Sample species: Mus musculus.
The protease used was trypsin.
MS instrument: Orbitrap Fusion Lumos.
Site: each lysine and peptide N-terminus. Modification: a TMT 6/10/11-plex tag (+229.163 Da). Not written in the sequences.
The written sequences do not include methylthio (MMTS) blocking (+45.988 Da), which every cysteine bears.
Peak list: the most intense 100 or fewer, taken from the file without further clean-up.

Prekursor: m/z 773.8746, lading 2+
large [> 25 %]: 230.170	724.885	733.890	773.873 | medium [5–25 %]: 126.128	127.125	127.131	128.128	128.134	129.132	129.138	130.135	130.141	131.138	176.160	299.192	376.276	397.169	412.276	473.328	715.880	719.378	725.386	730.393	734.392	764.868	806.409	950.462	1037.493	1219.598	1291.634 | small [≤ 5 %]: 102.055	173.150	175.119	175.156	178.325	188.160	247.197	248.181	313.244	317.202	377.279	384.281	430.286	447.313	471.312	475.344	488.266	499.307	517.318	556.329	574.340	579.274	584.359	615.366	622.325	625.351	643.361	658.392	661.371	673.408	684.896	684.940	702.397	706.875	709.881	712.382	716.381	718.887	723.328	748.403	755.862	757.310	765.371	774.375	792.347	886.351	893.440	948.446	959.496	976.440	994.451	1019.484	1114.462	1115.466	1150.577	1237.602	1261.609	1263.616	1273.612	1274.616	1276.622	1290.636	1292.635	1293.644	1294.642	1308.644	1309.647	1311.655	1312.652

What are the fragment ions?
- precursor-H3PO4 2+, 724.885
- whole tag, 230.170
- precursor 2+, 773.873
- y(2), 473.328
- y(4), 719.378
- reporter ion, 131.138
- precursor-H3PO4 2+ isotope, 725.386
- reporter ion, 129.132
- reporter ion, 130.135
- y(1), 376.276
- reporter ion, 129.138
- reporter ion, 130.141
- reporter ion, 128.134
- reporter ion, 127.131
- reporter ion, 128.128
- reporter ion, 126.128
- reporter ion, 127.125
- y(8), 1037.493
- y(7), 950.462
- y(5), 806.409
- precursor-H2O 2+, 764.868
- b(2)-H3PO4, 412.276
- b(1), 397.169
- b(6)-H3PO4, 730.393
- y(9), 1150.577
- b(8)-H3PO4, 976.440
- precursor 2+ isotope, 774.375
- y(6), 893.440
- b(3)-H2O, 579.274
- y(3), 622.325
- b(5)-H3PO4, 643.361
- y(1) isotope, 377.279
- b(4)-H3PO4, 556.329
- b(3)-H3PO4, 499.307
- precursor-H2O 2+ isotope, 765.371
- b(5)-H2O, 723.328
- y(8)-H2O, 1019.484

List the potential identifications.
S[+79.9663]LSGSSPCPK, probability 0.99

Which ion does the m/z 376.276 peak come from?
The annotation at m/z 376.276 is y(1), which stands for the last residue (K), charge 1+.

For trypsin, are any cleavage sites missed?
There are none.

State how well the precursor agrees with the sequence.
Theoretical m/z = 773.8742, thus error = +0.5 ppm.